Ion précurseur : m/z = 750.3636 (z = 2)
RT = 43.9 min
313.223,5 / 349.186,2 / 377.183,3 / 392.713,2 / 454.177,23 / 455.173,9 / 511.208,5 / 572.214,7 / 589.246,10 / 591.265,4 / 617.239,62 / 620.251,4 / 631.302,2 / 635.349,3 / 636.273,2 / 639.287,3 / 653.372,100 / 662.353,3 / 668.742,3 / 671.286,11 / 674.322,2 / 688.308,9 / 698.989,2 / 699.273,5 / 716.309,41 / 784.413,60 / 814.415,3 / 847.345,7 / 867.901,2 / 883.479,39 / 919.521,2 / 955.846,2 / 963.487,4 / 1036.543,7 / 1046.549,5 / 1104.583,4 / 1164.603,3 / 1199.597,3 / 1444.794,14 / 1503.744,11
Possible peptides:
  C(pyrocam)PVNYVMPPGVQR (35%)
Peak identities: 377.183 (internal-VNY), 392.713 (y7++), 454.177 (b4), 589.246 (a5), 617.239 (b5), 653.372 (y6), 688.308 (a6), 699.273 (b6-NH3), 716.309 (b6), 784.413 (y7), 847.345 (b7), 883.479 (y8), 1046.549 (y9)

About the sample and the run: Sample from Flavobacterium johnsoniae. The digestion used trypsin. The instrument was timsTOF Pro.